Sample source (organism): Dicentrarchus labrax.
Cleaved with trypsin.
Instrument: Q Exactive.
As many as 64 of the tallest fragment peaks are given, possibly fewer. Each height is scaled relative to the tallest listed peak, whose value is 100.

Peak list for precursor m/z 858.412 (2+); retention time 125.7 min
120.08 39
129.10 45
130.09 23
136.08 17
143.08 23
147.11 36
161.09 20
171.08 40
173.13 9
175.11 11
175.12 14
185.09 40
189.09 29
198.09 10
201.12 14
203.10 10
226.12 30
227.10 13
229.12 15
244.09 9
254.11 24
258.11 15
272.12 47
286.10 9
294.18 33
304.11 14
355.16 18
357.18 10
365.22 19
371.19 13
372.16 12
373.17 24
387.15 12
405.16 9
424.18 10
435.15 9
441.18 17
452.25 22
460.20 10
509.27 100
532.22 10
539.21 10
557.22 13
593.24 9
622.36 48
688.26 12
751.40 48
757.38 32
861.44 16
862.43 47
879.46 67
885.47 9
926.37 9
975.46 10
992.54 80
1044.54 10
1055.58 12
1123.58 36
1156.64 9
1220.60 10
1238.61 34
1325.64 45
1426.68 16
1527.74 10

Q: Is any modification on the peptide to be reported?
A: Negative.

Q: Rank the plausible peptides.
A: STTTSDMIQEIGSAFK
Confidence: 0.99
Could also be: none found

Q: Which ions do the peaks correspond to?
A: [(147.11, "y1"), (294.18, "y2"), (365.22, "y3"), (452.25, "y4"), (509.27, "y5"), (622.36, "y6"), (751.40, "y7"), (879.46, "y8"), (992.54, "y9"), (1123.58, "y10"), (1238.61, "y11"), (1325.64, "y12"), (1426.68, "y13"), (1527.74, "y14"), (189.09, "b2"), (593.24, "b6"), (129.10, "y1-H2O"), (130.09, "y1-NH3"), (861.44, "y8-H2O"), (862.43, "y8-NH3"), (1220.60, "y11-H2O"), (171.08, "b2-H2O"), (272.12, "b3-H2O"), (373.17, "b4-H2O"), (460.20, "b5-H2O"), (161.09, "a2"), (175.11, "int(TT-CO)"), (185.09, "int(TT-H2O)"), (203.10, "int(TT)"), (258.11, "int(QE)"), (286.10, "int(TSD-H2O)"), (304.11, "int(TSD)"), (371.19, "int(IQE)"), (405.16, "int(TTSD)"), (435.15, "int(TSDM)"), (120.08, "imm F")]

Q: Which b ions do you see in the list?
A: b2 and b6.

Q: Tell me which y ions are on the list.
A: y1, y2, y3, y4, y5, y6, y7, y8, y9, y10, y11, y12, y13 and y14.

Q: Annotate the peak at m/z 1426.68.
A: The annotation at m/z 1426.68 is y13, which stands for the last 13 residues (TSDMIQEIGSAFK), charge 1+.

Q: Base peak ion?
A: m/z 509.27 is due to y5, that is, the last 5 residues (GSAFK), charge 1+.